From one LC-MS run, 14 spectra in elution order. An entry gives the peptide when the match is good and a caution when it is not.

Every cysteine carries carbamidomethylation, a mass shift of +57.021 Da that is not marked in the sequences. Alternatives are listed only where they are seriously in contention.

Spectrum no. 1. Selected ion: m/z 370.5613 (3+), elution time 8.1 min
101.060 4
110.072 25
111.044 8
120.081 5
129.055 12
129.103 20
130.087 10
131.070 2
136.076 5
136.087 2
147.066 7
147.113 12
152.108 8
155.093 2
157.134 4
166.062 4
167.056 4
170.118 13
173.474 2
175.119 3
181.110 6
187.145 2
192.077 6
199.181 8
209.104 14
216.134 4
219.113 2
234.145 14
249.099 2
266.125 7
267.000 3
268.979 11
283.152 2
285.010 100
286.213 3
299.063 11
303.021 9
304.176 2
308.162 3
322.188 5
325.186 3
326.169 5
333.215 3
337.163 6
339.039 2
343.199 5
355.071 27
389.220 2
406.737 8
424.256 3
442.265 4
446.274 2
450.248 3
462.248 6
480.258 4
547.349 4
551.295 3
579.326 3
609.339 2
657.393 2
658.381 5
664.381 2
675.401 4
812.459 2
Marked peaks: 147.11 [y1 +K], 234.15 [y2 +S], 333.22 [y3 +V], 547.35 [y4 +K[hydroxyisobutyryl]], 675.40 [y5 +Q], 812.46 [y6 +H], 406.74 [y6 2+], 129.10 [y1-H2O], 130.09 [y1-NH3], 216.13 [y2-H2O], 657.39 [y5-H2O], 658.38 [y5-NH3], 199.18 [a2], 322.19 [internal LAH], 337.16 [internal AHQ], 442.27 [internal QK[hydroxyisobutyryl]V], 450.25 [internal LAHQ], 480.26 [internal HQK[hydroxyisobutyryl]], 551.30 [internal AHQK[hydroxyisobutyryl]], 579.33 [internal HQK[hydroxyisobutyryl]V], 110.07 [imm. H]
Peptide call: LLAHQK[hydroxyisobutyryl]VSK
Confidence: 0.90
Also possible: nothing close

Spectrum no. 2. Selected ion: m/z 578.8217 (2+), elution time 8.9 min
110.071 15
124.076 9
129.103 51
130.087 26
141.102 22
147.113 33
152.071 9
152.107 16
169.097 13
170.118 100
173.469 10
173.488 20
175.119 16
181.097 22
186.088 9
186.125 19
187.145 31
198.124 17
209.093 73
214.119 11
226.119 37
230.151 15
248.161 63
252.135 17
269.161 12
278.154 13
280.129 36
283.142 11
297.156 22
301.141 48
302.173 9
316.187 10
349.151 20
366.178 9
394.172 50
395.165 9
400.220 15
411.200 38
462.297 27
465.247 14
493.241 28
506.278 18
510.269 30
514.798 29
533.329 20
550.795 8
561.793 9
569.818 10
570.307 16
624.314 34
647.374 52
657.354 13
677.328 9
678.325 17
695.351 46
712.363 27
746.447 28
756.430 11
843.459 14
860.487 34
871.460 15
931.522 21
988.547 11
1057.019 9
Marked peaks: 147.11 [y1 +K], 248.16 [y2 +T], 462.30 [y3 +K[hydroxyisobutyryl]], 746.45 [y6 +NLG], 411.20 [b4], 695.35 [b7 +NLG], 129.10 [y1-H2O], 130.09 [y1-NH3], 230.15 [y2-H2O], 677.33 [b7-H2O], 678.33 [b7-NH3], 569.82 [p-H2O 2+], 570.31 [p-NH3 2+], 110.07 [imm. H]
Peptide call: SHSVNLGK[hydroxyisobutyryl]TK
Confidence: 0.30
Also possible: nothing close

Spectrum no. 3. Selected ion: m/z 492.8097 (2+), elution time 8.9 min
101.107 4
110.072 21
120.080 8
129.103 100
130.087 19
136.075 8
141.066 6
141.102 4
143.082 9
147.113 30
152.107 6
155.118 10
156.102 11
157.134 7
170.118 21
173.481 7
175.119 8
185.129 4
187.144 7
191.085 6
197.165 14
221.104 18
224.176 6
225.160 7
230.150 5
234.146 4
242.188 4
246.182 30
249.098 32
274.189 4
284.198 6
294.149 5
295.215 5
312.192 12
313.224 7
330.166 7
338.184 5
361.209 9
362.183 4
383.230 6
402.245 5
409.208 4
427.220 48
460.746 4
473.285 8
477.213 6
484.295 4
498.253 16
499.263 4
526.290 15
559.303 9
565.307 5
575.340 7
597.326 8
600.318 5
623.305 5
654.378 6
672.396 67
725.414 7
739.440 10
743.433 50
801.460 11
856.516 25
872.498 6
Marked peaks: 147.11 [y1 +K], 246.18 [y2 +V], 361.21 [y3 +D], 575.34 [y4 +K[hydroxyisobutyryl]], 672.40 [y5 +P], 743.43 [y6 +A], 856.52 [y7 +L], 242.19 [b2 +KL], 313.22 [b3 +A], 739.44 [b6 +PK[hydroxyisobutyryl]D], 129.10 [y1-H2O], 130.09 [y1-NH3], 654.38 [y5-H2O], 224.18 [b2-H2O], 225.16 [b2-NH3], 295.22 [b3-H2O], 101.11 [a1], 484.30 [p-NH3 2+], 383.23 [internal APK[hydroxyisobutyryl]], 427.22 [internal PK[hydroxyisobutyryl]D], 526.29 [internal PK[hydroxyisobutyryl]DV]
Peptide call: KLAPK[hydroxyisobutyryl]DVK
Confidence: 0.90
Also possible: nothing close

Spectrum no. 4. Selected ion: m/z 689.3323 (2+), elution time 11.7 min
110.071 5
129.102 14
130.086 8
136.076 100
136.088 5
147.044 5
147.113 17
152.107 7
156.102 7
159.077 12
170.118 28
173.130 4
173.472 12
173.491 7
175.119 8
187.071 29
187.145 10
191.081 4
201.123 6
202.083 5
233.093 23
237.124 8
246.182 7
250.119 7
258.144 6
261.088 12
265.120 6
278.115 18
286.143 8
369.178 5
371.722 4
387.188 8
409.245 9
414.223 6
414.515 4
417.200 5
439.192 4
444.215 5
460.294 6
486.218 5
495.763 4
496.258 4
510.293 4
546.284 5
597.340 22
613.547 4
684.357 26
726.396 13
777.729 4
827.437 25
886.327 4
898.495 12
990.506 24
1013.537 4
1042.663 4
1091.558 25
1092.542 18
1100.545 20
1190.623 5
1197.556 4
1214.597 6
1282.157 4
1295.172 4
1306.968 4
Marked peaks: 147.11 [y1 +K], 246.18 [y2 +V], 409.25 [y3 +Y], 510.29 [y4 +T], 684.36 [y6 +SS], 898.50 [y7 +K[hydroxyisobutyryl]], 1100.55 [y9 +SD], 1214.60 [y10 +N], 278.12 [b2 +YN], 129.10 [y1-H2O], 130.09 [y1-NH3], 1197.56 [y10-NH3], 261.09 [b2-NH3], 250.12 [a2], 417.20 [internal SDK[hydroxyisobutyryl]], 136.08 [imm. Y]
Peptide call: YNSDK[hydroxyisobutyryl]SSTYVK
Confidence: 0.90
Also possible: nothing close

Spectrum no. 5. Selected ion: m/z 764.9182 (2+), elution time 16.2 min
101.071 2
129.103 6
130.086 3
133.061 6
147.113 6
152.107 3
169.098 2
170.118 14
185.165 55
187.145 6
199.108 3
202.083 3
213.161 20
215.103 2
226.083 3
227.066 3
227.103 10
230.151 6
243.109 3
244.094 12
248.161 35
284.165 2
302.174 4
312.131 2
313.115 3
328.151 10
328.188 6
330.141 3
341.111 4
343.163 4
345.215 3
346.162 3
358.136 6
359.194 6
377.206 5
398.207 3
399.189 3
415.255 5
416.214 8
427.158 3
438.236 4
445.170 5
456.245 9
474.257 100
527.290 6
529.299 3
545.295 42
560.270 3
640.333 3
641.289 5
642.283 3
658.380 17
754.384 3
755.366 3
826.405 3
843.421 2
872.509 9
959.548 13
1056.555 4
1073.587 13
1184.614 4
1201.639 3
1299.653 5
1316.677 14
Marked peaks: 147.11 [y1 +K], 248.16 [y2 +T], 377.21 [y3 +E], 474.26 [y4 +P], 545.30 [y5 +A], 658.38 [y6 +L], 872.51 [y7 +K[hydroxyisobutyryl]], 959.55 [y8 +S], 1073.59 [y9 +N], 1201.64 [y10 +Q], 1316.68 [y11 +D], 213.16 [b2 +IV], 328.19 [b3 +D], 456.25 [b4 +Q], 129.10 [y1-H2O], 130.09 [y1-NH3], 230.15 [y2-H2O], 359.19 [y3-H2O], 527.29 [y5-H2O], 1056.56 [y9-NH3], 1184.61 [y10-NH3], 1299.65 [y11-NH3], 438.24 [b4-H2O], 185.17 [a2], 169.10 [internal AP], 199.11 [internal PE-CO], 202.08 [internal NS], 215.10 [internal VD], 227.10 [internal PE], 243.11 [internal QN], 244.09 [internal DQ], 302.17 [internal SK[hydroxyisobutyryl]], 312.13 [internal QNS-H2O], 328.15 [internal PET], 330.14 [internal QNS], 343.16 [internal VDQ], 358.14 [internal DQN], 398.21 [internal NSK[hydroxyisobutyryl]-H2O], 399.19 [internal APET], 415.26 [internal SK[hydroxyisobutyryl]L], 416.21 [internal NSK[hydroxyisobutyryl]], 445.17 [internal DQNS], 529.30 [internal NSK[hydroxyisobutyryl]L], 101.07 [imm. Q]
Peptide call: IVDQNSK[hydroxyisobutyryl]LAPETK
Confidence: 0.90
Also possible: nothing close

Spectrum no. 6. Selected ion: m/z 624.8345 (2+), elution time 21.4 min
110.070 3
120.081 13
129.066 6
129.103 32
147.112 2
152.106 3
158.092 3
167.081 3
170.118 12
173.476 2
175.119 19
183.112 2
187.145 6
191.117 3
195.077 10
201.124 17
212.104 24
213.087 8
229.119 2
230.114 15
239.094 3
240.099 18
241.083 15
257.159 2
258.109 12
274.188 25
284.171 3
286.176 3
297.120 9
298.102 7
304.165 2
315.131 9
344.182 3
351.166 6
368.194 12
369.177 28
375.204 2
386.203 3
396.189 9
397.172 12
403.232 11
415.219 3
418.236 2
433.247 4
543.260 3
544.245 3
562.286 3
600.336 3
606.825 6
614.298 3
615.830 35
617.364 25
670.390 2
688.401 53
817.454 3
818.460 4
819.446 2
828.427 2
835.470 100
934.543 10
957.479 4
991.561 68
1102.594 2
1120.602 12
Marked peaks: 175.12 [y1 +R], 274.19 [y2 +V], 403.23 [y3 +E], 617.36 [y4 +K[hydroxyisobutyryl]], 688.40 [y5 +A], 835.47 [y6 +F], 418.24 [y6 2+], 934.54 [y7 +V], 991.56 [y8 +G], 1120.60 [y9 +E], 258.11 [b2 +QE], 315.13 [b3 +G], 158.09 [y1-NH3], 257.16 [y2-NH3], 386.20 [y3-NH3], 600.34 [y4-NH3], 670.39 [y5-H2O], 817.45 [y6-H2O], 1102.59 [y9-H2O], 240.10 [b2-H2O], 241.08 [b2-NH3], 297.12 [b3-H2O], 298.10 [b3-NH3], 396.19 [b4-H2O], 397.17 [b4-NH3], 543.26 [b5-H2O], 544.25 [b5-NH3], 614.30 [b6-H2O], 828.43 [b7-H2O], 957.48 [b8-H2O], 230.11 [a2], 615.83 [p-H2O 2+], 201.12 [internal EV-CO], 229.12 [internal EV], 286.18 [internal AK[hydroxyisobutyryl]], 304.17 [internal GVF], 344.18 [internal K[hydroxyisobutyryl]E], 375.20 [internal GVFA], 415.22 [internal AK[hydroxyisobutyryl]E], 433.25 [internal FAK[hydroxyisobutyryl]], 562.29 [internal FAK[hydroxyisobutyryl]E], 120.08 [imm. F]
Peptide call: QEGVFAK[hydroxyisobutyryl]EVR
Confidence: 0.90
Also possible: nothing close

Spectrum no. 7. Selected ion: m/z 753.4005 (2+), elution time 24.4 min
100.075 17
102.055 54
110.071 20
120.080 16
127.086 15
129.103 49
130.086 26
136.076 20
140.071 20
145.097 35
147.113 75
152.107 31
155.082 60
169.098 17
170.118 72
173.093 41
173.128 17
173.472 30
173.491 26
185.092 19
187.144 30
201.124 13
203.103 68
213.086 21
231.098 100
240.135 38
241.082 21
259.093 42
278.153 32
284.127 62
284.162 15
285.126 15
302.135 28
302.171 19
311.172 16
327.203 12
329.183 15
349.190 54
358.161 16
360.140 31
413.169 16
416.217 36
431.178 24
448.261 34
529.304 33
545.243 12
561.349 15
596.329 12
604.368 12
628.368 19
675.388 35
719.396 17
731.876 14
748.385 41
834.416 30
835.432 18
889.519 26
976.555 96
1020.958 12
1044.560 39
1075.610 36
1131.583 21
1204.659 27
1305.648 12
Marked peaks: 147.11 [y1 +K], 278.15 [y2 +M], 349.19 [y3 +A], 448.26 [y4 +V], 561.35 [y5 +L], 675.39 [y6 +N], 889.52 [y7 +K[hydroxyisobutyryl]], 976.56 [y8 +S], 1075.61 [y9 +V], 1204.66 [y10 +E], 173.09 [b2 +AT], 302.14 [b3 +E], 431.18 [b4 +E], 129.10 [y1-H2O], 130.09 [y1-NH3], 529.30 [y9-H2O 2+], 155.08 [b2-H2O], 284.13 [b3-H2O], 413.17 [b4-H2O], 145.10 [a2], 327.20 [internal NLV], 358.16 [internal EEV], 360.14 [internal TEE], 416.22 [internal SK[hydroxyisobutyryl]N], 102.06 [imm. E]
Peptide call: ATEEVSK[hydroxyisobutyryl]NLVAMK
Confidence: 0.90
Also possible: nothing close

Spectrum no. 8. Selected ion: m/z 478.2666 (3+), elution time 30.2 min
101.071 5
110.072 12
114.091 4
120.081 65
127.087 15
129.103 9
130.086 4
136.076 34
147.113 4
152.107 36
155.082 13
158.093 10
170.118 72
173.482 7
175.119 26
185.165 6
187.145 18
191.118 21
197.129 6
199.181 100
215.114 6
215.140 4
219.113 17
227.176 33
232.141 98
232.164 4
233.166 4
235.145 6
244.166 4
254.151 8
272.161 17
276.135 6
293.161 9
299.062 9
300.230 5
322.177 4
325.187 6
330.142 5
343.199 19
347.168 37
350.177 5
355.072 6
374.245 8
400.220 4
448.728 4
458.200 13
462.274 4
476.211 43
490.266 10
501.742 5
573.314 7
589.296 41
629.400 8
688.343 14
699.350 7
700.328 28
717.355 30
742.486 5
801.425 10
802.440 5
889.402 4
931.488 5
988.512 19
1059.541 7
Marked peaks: 175.12 [y1 +R], 232.14 [y2 +G], 347.17 [y3 +D], 476.21 [y4 +E], 589.30 [y5 +L], 717.36 [y6 +Q], 931.49 [y7 +K[hydroxyisobutyryl]], 988.51 [y8 +G], 1059.54 [y9 +A], 227.18 [b2 +LI], 374.25 [b3 +F], 158.09 [y1-NH3], 215.11 [y2-NH3], 330.14 [y3-NH3], 458.20 [y4-H2O], 699.35 [y6-H2O], 700.33 [y6-NH3], 350.18 [y6-H2O 2+], 199.18 [a2], 191.12 [internal FA-CO], 219.11 [internal FA], 244.17 [internal GK[hydroxyisobutyryl]-CO], 272.16 [internal GK[hydroxyisobutyryl]], 276.14 [internal FAG], 343.20 [internal K[hydroxyisobutyryl]Q], 400.22 [internal GK[hydroxyisobutyryl]Q], 490.27 [internal FAGK[hydroxyisobutyryl]], 101.07 [imm. Q], 120.08 [imm. F]
Peptide call: LIFAGK[hydroxyisobutyryl]QLEDGR
Confidence: 0.90
Also possible: nothing close

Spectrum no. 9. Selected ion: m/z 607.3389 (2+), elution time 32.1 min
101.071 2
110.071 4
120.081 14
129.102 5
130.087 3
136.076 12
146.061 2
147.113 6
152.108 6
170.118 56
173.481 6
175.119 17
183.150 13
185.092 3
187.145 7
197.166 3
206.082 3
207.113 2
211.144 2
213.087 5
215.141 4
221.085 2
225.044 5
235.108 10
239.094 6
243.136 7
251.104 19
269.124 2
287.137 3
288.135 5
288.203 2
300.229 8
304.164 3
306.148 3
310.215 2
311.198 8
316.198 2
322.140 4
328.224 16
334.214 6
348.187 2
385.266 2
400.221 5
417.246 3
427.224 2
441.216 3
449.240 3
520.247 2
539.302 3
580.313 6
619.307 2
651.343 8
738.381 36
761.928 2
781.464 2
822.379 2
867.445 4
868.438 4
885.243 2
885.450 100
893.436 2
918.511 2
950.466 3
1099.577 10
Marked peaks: 175.12 [y1 +R], 304.16 [y2 +E], 417.25 [y3 +L], 580.31 [y4 +Y], 651.34 [y5 +A], 738.38 [y6 +S], 885.45 [y7 +F], 1099.58 [y8 +K[hydroxyisobutyryl]], 328.22 [b2 +LK[hydroxyisobutyryl]], 287.14 [y2-NH3], 400.22 [y3-NH3], 867.45 [y7-H2O], 310.22 [b2-H2O], 311.20 [b2-NH3], 300.23 [a2], 207.11 [internal FS-CO], 215.14 [internal LE-CO], 235.11 [internal FS], 243.14 [internal LE], 288.14 [internal FSA-H2O], 306.15 [internal FSA], 322.14 [internal SAY], 449.24 [internal K[hydroxyisobutyryl]FS], 120.08 [imm. F], 136.08 [imm. Y]
Peptide call: LK[hydroxyisobutyryl]FSAYLER picked at isotope +1
Confidence: 0.90
Also possible: nothing close

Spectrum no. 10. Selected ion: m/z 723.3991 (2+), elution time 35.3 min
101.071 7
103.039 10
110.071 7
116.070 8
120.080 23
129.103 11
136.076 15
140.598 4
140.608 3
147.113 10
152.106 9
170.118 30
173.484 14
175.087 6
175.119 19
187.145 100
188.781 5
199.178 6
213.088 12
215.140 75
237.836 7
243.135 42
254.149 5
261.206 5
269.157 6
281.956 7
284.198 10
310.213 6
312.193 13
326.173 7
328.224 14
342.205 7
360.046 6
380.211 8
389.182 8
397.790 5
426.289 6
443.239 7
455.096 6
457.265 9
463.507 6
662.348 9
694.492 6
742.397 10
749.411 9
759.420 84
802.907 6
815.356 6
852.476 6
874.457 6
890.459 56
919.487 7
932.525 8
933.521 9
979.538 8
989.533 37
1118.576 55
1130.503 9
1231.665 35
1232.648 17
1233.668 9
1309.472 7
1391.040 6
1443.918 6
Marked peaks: 175.12 [y1 +R], 759.42 [y5], 380.21 [y5 2+], 890.46 [y6 +M], 989.53 [y7 +V], 1118.58 [y8 +E], 1231.67 [y9 +I], 215.14 [b2 +TL], 328.22 [b3 +I], 457.27 [b4 +E], 742.40 [y5-NH3], 310.21 [b3-H2O], 187.15 [a2], 243.14 [internal IE], 284.20 [internal PK[hydroxyisobutyryl]-CO], 312.19 [internal PK[hydroxyisobutyryl]], 342.21 [internal IEV]
Peptide call: TLIEVMPK[hydroxyisobutyryl]ICR
Confidence: 0.90
Also possible: nothing close

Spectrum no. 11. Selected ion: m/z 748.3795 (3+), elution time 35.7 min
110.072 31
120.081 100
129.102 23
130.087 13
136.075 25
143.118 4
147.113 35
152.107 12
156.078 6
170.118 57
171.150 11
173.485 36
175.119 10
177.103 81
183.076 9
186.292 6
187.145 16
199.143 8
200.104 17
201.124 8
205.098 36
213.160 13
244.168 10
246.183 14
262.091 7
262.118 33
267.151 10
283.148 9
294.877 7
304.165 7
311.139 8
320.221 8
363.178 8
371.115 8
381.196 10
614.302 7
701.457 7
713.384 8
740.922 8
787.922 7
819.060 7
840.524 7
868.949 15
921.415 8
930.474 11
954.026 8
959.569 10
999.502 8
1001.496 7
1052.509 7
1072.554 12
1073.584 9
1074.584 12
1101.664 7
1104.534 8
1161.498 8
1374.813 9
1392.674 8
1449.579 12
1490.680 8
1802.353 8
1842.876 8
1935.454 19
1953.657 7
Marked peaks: 147.11 [y1 +K], 246.18 [y2 +V], 244.17 [y5 2+ +AAV], 701.46 [y6 +K[hydroxyisobutyryl]], 1073.58 [y10], 713.38 [y13 2+ +QSH], 205.10 [b2 +GF], 262.12 [b3 +G], 129.10 [y1-H2O], 130.09 [y1-NH3], 177.10 [a2], 171.15 [internal VV-CO], 199.14 [internal VV], 304.17 [internal GFV], 311.14 [internal YF], 110.07 [imm. H], 120.08 [imm. F], 136.08 [imm. Y], 1074.58 [y10 iso1]
Peptide call: GFGFVYFQSHDAADK[hydroxyisobutyryl]AAVVK
Confidence: 0.35
Also possible: nothing close

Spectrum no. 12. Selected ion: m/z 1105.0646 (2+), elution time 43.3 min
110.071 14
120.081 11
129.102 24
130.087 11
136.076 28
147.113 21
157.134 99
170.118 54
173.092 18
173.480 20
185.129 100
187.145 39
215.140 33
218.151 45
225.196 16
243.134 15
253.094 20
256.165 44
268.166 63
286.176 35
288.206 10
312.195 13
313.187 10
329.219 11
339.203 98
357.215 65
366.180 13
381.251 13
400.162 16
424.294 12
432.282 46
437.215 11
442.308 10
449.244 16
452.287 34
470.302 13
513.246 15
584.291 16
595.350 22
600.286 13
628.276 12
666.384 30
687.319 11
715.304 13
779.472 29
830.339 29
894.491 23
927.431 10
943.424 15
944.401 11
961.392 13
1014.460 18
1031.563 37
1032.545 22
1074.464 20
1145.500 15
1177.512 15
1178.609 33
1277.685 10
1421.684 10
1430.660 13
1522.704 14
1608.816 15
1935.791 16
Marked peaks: 147.11 [y1 +K], 218.15 [y2 +A], 432.28 [y3 +K[hydroxyisobutyryl]], 595.35 [y4 +Y], 666.38 [y5 +A], 779.47 [y6 +I], 894.49 [y7 +D], 1031.56 [y8 +H], 1178.61 [y9 +F], 1277.69 [y10 +V], 1608.82 [y13 +SDE], 185.13 [b2 +AI], 256.17 [b3 +A], 357.22 [b4 +T], 470.30 [b5 +L], 1430.66 [b13], 129.10 [y1-H2O], 130.09 [y1-NH3], 339.20 [b4-H2O], 452.29 [b5-H2O], 157.13 [a2], 329.22 [a4], 173.09 [internal AT], 187.15 [internal TL-CO], 215.14 [internal TL], 253.09 [internal HD], 286.18 [internal K[hydroxyisobutyryl]A], 366.18 [internal HDI], 400.16 [internal FHD], 437.22 [internal HDIA], 449.24 [internal AYK[hydroxyisobutyryl]], 513.25 [internal EVFH], 110.07 [imm. H], 120.08 [imm. F], 136.08 [imm. Y]
Peptide call: AIATLMSDEVFHDIAYK[hydroxyisobutyryl]AK
Confidence: 0.90
Also possible: nothing close

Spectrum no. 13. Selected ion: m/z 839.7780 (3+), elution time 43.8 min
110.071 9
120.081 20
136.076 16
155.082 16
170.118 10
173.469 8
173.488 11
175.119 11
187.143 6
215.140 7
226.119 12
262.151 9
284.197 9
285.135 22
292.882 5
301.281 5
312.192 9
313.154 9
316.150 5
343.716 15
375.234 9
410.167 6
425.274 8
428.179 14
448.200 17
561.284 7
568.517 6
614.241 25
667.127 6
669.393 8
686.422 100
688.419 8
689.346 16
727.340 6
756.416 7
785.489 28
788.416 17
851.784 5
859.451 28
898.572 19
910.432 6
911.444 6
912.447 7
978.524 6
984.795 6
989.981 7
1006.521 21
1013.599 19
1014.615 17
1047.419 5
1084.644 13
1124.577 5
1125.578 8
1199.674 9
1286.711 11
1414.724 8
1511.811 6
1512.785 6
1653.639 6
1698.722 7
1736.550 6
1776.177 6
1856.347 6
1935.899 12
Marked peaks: 175.12 [y1 +R], 262.15 [y2 +S], 375.23 [y3 +L], 686.42 [y5 +PK[hydroxyisobutyryl]], 343.72 [y5 2+], 785.49 [y6 +V], 898.57 [y7 +L], 1013.60 [y8 +D], 1084.64 [y9 +A], 1199.67 [y10 +D], 1286.71 [y11 +S], 1511.81 [y14 +PGA], 756.42 [y14 2+], 285.14 [b2 +FH], 448.20 [b3 +Y], 561.28 [b4 +L], 689.35 [b5 +Q], 788.42 [b6 +V], 859.45 [b7 +A], 1006.52 [b8 +F], 669.39 [y5-NH3], 978.52 [a8], 155.08 [internal PG], 226.12 [internal PGA], 284.20 [internal PK[hydroxyisobutyryl]-CO], 312.19 [internal PK[hydroxyisobutyryl]], 313.15 [internal PGAS], 428.18 [internal PGASD], 110.07 [imm. H], 120.08 [imm. F], 136.08 [imm. Y]
Peptide call: FHYLQVAFPGASDADLVPK[hydroxyisobutyryl]LSR
Confidence: 0.90
Also possible: nothing close

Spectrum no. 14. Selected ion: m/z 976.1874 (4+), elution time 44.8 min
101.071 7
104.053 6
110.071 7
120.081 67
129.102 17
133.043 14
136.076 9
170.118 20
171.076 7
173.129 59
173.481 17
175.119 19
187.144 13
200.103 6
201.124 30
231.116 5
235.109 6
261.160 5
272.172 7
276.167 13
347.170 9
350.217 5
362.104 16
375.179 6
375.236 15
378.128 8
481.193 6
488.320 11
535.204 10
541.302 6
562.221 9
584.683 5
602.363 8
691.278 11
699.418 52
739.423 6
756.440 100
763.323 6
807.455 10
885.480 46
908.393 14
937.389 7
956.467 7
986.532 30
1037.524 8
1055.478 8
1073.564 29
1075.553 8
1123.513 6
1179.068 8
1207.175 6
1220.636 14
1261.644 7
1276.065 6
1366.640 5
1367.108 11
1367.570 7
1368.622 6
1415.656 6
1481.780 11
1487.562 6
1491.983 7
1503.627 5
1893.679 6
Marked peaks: 175.12 [y1 +R], 276.17 [y2 +T], 375.24 [y3 +V], 488.32 [y4 +L], 602.36 [y5 +N], 699.42 [y6 +P], 350.22 [y6 2+], 756.44 [y7 +G], 885.48 [y8 +E], 986.53 [y9 +T], 1073.56 [y10 +S], 1220.64 [y11 +F], 201.12 [b2 +TV], 562.22 [b5 +MDD], 908.39 [b8 +FAQ], 691.28 [b6-H2O], 173.13 [a2], 200.10 [internal AQ], 231.12 [internal VM], 235.11 [internal FS], 261.16 [internal FL], 347.17 [internal FAQ], 362.10 [internal MDD], 101.07 [imm. Q], 104.05 [imm. M], 120.08 [imm. F], 133.04 [imm. C(cam)]
Peptide call: TVMDDFAQFLDTCCKAADK[hydroxyisobutyryl]DTCFSTEGPNLVTR picked at isotope +2
Confidence: 0.30
Also possible: TVMDDFAQFLDTCCK[hydroxyisobutyryl]AADKDTCFSTEGPNLVTR picked at isotope +2, 0.10

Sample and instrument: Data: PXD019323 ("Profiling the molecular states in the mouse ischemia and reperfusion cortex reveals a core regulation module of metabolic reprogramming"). The biological source of the sample is Mus musculus. The study examines how lactate accumulating during the ischemia stage of ischemic stroke affects brain injury through protein lysine lactylation. Label-free proteome and lactylproteome profiling compared mouse ischemic cortex from sham mice, mice after 6 h ischemia, and mice after 1.5 h ischemia plus 24 h reperfusion, with three replicates per group. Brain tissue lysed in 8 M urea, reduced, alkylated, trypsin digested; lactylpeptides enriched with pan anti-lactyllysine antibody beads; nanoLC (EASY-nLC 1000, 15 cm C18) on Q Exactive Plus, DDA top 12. The digest was prepared with trypsin. Peptides were fragmented with HCD and the spectra were recorded on Q Exactive Plus.